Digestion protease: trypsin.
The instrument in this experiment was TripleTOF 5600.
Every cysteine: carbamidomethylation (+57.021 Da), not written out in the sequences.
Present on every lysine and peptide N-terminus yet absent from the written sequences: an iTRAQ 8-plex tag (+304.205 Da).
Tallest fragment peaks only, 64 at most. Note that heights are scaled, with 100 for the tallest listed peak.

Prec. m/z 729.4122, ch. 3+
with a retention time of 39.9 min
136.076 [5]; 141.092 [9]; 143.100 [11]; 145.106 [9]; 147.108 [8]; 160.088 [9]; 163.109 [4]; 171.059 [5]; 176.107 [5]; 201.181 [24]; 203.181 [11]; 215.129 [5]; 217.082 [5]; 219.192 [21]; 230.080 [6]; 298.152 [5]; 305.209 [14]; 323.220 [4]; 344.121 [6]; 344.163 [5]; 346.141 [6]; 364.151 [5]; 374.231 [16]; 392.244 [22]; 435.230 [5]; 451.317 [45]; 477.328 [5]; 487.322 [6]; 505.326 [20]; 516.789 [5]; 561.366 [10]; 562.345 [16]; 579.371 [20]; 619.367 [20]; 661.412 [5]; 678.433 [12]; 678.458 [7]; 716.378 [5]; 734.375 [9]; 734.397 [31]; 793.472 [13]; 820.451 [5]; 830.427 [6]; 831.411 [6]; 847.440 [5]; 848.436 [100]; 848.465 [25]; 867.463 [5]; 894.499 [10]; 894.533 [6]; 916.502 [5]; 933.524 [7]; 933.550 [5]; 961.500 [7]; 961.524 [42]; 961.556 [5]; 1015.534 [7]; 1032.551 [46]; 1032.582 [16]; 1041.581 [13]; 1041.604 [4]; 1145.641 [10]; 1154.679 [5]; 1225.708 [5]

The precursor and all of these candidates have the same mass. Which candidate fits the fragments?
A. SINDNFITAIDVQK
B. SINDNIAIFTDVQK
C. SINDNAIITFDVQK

Result: B, SINDNIAIFTDVQK. Match counts for b and y ions: 9 for A, 16 for B and 13 for C.

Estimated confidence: 99%
Ions assigned: 217.082 = int TD, 344.121 = int NDN, 346.141 = int FTD-H2O, 364.151 = int FTD, 392.244 = b1, 451.317 = y1, 477.328 = a2, 487.322 = b2-H2O, 505.326 = b2, 561.366 = y2-H2O, 562.345 = y2-NH3, 579.371 = y2, 619.367 = b3, 661.412 = y3-NH3, 678.433 = y3, 716.378 = b4-H2O, 734.397 = b4, 793.472 = y4, 830.427 = b5-H2O, 831.411 = b5-NH3, 848.436 = b5, 894.533 = y5, 933.524 = a6, 961.524 = b6, 1015.534 = b7-NH3, 1032.551 = b7, 1041.581 = y6, 1145.641 = b8, 1154.679 = y7, 1225.708 = y8